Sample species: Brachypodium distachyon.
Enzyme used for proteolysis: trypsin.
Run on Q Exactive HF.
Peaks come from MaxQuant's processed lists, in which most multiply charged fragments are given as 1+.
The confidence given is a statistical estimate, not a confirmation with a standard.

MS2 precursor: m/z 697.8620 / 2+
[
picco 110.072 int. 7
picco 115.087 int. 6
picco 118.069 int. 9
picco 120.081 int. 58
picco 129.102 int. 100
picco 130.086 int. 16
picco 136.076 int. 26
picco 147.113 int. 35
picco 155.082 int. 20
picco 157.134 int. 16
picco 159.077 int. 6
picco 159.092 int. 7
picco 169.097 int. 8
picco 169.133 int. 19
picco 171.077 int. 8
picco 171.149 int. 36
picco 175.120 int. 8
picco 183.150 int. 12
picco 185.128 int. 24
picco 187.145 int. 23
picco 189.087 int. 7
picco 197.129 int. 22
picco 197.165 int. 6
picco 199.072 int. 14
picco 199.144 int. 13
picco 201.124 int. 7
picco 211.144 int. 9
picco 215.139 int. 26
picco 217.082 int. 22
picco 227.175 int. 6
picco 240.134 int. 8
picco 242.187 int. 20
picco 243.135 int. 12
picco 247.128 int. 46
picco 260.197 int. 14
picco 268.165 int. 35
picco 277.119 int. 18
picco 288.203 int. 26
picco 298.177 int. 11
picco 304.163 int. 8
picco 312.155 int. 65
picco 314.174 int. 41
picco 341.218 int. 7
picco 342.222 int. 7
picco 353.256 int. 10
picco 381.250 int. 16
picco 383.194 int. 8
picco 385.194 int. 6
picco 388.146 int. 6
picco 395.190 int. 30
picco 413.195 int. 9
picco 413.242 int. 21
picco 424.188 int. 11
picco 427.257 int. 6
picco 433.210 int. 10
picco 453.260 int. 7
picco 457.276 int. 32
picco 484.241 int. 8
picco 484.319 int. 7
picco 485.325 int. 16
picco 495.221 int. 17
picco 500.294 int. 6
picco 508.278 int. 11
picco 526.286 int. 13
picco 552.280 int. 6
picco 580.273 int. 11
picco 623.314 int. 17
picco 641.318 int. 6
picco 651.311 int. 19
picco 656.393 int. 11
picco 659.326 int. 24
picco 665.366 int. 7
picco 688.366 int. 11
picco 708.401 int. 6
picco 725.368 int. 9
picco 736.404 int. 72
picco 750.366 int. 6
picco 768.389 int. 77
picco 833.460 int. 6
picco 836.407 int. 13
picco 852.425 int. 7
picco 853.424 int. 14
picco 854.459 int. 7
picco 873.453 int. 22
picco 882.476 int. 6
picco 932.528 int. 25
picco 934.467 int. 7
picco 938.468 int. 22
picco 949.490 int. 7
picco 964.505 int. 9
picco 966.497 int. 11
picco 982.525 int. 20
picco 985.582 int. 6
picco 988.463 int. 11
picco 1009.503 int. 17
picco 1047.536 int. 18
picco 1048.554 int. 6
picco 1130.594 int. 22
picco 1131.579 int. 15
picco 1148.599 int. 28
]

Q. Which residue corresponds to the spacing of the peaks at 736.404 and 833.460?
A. The separation is 97.056, consistent with proline (P) at residue mass 97.053.

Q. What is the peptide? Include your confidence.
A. IKFEFAPVDTID (confidence 99%)

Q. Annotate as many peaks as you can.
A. 736.40 -> b6 | 312.16 -> internal-PVD | 120.08 -> immonium F | 247.13 -> y2 | 268.17 -> internal-APV | 1148.60 -> b10 | 932.53 -> b8 | 659.33 -> y6 | 1130.59 -> b10-H2O | 242.19 -> b2 | 495.22 -> internal-FEFA | 1131.58 -> b10-NH3 | 526.29 -> internal-PVDTI | 424.19 -> internal-FEF | 988.46 -> y9-H2O | 383.19 -> internal-APVD | 665.37 -> b5 | 833.46 -> b7 | 641.32 -> y11++ | 552.28 -> internal-KFEF